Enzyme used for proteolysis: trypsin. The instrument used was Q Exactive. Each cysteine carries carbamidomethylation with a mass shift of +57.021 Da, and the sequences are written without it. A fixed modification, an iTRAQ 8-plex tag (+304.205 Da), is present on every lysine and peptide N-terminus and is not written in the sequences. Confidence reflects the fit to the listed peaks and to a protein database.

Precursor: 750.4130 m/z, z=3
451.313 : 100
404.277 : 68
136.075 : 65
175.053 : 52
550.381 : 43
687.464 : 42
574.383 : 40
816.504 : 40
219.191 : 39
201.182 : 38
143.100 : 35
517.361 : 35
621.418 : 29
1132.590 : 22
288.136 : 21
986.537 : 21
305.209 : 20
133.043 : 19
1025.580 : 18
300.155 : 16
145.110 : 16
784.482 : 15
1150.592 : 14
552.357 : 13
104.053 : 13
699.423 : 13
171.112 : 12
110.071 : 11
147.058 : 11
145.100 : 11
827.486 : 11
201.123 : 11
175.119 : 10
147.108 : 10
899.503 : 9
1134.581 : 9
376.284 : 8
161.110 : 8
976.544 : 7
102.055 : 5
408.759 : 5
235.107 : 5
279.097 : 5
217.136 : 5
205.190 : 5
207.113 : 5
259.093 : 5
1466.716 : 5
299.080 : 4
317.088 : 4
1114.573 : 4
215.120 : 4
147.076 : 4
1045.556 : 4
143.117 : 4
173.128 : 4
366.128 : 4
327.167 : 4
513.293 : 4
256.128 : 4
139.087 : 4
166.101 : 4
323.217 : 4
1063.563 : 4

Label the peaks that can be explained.
y1 +K	451.313
y2 +V	550.381
y3 +A	621.418
y4 +Y	784.482
y5 +D	899.503
y6 +S	986.537
b1 +V	404.277
b2 +I	517.361
b3 +G	574.383
b4 +I	687.464
b5 +E	816.504
b6 +C	976.544
b7 +S	1063.563
b8 +S	1150.592
b7-H2O	1045.556
b8-H2O	1132.590
a1	376.284
IG-CO internal	143.117
IG internal	171.112
SI-CO internal	173.128
SI internal	201.123
YA-CO internal	207.113
YA internal	235.107
DY internal	279.097
GIE internal	300.155
SDY internal	366.128
immonium E	102.055
immonium C(cam)	133.043
immonium Y	136.075
whole tag	305.209

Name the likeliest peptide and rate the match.
1. VIGIECSSISDYAVK | very high, 99%

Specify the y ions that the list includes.
y1, y2, y3, y4, y5 and y6.